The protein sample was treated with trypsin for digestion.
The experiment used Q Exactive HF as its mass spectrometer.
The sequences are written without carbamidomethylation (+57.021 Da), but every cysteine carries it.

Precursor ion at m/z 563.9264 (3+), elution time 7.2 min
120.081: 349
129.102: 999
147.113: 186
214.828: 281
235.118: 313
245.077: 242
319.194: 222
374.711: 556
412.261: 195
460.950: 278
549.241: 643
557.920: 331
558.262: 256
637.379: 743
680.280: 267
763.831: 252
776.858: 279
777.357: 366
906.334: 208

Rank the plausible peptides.
HPAEGGMEDEPQHKK
ID confidence: 0.99

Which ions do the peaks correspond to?
147.113 -> y1 +K, 412.261 -> y3 +HK, 637.379 -> y5 +PQ, 319.194 -> y5(2+), 776.858 -> y14(2+), 235.118 -> b2 +HP, 549.241 -> b6, 680.280 -> b7 +M, 129.102 -> y1-H2O, 374.711 -> y6-H2O(2+), 906.334 -> b9-H2O, 763.831 -> b14-NH3(2+), 557.920 -> parent-H2O(3+), 245.077 -> int(ED), 777.357 -> y14(2+) iso1

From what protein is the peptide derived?
Splicing factor 3A subunit 1 (A0A7M7G8I3), residues 638 to 652; number of other genes with the same peptide: 1.

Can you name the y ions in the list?
y1, y3, y5 and y14.

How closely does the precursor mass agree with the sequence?
The calculated m/z is 563.9265, so the error is -0.2 ppm.

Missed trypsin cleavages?
1 missed: after K14.